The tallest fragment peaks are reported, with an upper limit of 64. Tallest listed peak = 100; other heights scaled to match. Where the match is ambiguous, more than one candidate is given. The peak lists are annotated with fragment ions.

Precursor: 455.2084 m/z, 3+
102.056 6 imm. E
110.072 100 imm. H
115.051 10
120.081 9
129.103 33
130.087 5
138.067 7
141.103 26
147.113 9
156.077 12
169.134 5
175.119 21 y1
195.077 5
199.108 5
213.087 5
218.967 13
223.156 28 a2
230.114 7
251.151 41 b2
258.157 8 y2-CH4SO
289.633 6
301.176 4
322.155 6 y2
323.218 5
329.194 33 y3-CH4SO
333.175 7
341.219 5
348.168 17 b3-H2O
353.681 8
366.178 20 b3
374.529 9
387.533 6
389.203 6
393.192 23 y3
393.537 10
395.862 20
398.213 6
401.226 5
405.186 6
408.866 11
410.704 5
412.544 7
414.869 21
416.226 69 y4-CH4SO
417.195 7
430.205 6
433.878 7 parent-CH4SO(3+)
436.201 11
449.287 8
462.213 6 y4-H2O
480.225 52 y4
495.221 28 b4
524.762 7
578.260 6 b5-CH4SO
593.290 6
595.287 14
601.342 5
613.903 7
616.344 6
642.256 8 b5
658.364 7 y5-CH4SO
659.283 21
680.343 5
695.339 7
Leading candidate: HLDEM(ox)K(gg)SAM(ox)R
Probability correct: 99%
Close rivals: none found
Mods: oxidation on M5, a diglycine remnant of ubiquitin on K6 and oxidation on M9 | Formula: C53H90N18O20S2 | Monoisotopic mass: 1362.6020 Da | Precursor mass error: +1.0 ppm | From protein: Centrosomal protein of 164 kDa (CEP164, Q9UPV0) | Species: Homo sapiens | Residues the ladder does not order: H1-L2

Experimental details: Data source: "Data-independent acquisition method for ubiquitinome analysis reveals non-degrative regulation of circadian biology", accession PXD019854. The sample was obtained from Homo sapiens. Sample details: strain: U2OS; material: cells; treatment: MG132 (proteasome inhibitor); dose: 10 µM; time: 4 h; medium: DMEM with 10% fetal bovine serum; extract: diGly (K-ε-GG) antibody enrichment; fraction: pool P2. The digest was prepared with trypsin. Fragment spectra were generated by HCD and measured on Q Exactive.